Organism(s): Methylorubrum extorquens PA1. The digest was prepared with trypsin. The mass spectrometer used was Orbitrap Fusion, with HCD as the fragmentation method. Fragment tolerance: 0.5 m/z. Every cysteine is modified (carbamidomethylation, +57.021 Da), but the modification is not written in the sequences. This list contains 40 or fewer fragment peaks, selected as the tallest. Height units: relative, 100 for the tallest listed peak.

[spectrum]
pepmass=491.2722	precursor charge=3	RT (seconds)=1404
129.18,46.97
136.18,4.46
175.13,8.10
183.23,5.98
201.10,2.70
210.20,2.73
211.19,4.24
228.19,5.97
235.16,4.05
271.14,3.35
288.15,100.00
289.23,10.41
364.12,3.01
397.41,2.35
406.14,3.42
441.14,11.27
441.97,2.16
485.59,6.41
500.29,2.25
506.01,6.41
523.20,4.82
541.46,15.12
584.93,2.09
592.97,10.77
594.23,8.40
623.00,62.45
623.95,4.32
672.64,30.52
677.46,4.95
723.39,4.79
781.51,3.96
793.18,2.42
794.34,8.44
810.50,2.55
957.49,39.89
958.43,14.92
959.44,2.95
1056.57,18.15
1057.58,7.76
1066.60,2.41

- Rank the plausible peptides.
  KVYAEAPGRPDIR
How sure: 0.99
Alternative assignments: -

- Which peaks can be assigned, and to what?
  {"136.18": "Imm-Y", "175.13": "y1", "210.20": "b2-H2O", "211.19": "b2-NH3", "228.19": "b2", "288.15": "y2", "441.14": "y8^2", "485.59": "precursor-H2O^3", "500.29": "y4", "506.01": "y9^2", "541.46": "y10^2", "592.97": "b11^2", "623.00": "y11^2", "672.64": "y12^2", "810.50": "y7"}